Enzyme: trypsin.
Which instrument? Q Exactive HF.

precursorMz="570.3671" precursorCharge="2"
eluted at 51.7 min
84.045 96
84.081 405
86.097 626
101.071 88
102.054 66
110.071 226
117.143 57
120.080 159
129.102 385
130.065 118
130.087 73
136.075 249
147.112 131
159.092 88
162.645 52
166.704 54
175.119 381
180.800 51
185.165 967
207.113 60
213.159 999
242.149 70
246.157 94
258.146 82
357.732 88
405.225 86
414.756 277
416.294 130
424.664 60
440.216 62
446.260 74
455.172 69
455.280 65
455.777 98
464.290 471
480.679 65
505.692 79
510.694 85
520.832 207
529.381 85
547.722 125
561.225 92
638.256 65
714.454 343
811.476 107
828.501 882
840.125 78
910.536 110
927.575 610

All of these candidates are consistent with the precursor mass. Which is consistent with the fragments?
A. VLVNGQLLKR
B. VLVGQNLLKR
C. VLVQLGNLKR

Answer: A

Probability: 99%
Peak labels: Q-NH3 immonium (84.045), K-NH3 immonium (84.081), L/I immonium (86.097), Q immonium (101.071), y1 (175.119), a2 (185.165), b2 (213.159), int. QL (242.149), y6^2 (357.732), y7^2 (414.756), y3 (416.294), y8-NH3^2 (455.777), y8^2 (464.290), y9^2 (520.832), y4 (529.381), y6 (714.454), y7-NH3 (811.476), y7 (828.501), y8 (927.575)